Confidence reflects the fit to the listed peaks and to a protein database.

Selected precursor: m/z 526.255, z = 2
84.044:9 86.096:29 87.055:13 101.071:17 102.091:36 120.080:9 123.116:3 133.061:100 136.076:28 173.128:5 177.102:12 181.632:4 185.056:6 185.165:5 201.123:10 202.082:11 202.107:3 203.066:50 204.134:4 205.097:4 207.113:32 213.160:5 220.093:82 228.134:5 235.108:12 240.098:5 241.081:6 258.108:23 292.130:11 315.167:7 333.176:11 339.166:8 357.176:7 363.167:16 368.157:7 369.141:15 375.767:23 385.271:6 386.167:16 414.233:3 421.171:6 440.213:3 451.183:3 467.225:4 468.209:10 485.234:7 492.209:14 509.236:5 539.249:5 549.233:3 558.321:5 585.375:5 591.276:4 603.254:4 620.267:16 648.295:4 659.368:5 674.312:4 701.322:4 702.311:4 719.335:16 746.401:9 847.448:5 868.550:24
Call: AYQEQVLSN
Certainty: firm, 99%
Modifications: none
Formula: C45H70N12O17
Share of listed intensity explained: 72%
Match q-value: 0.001
Peptide ends: one end was not made by the enzyme
Order not fixed by the main ion series: A1-Y2
Peak annotations:
84.044	immonium E-H2O
86.096	immonium L/I
87.055	immonium N
101.071	immonium Q
133.061	y1
136.076	immonium Y
173.128	int LS-CO
185.165	int VL-CO
201.123	int LS
202.082	y2-H2O
203.066	y2-NH3
207.113	a2
213.160	int VL
220.093	y2
228.134	int QV
235.108	b2
240.098	int QE-H2O
258.108	int QE
292.130	int YQ
315.167	y3-H2O
333.176	y3
339.166	int EQV-H2O
357.176	int EQV
363.167	b3
368.157	int QEQ-H2O
386.167	int QEQ
414.233	y4-H2O
421.171	int YQE
485.234	int QEQV
492.209	b4
549.233	int YQEQ
620.267	b5
701.322	b6-H2O
702.311	b6-NH3
719.335	b6

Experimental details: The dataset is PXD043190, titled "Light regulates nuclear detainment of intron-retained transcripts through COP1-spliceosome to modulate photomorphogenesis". Species of origin: Arabidopsis thaliana. Experimental condition: genotype: DCS1 overexpression (YFP tag); treatment: immunoprecipitation bait DCS1 (YFP tag). Proteins were proteolysed with trypsin. The spectra come from Orbitrap Fusion, and fragmentation was by HCD.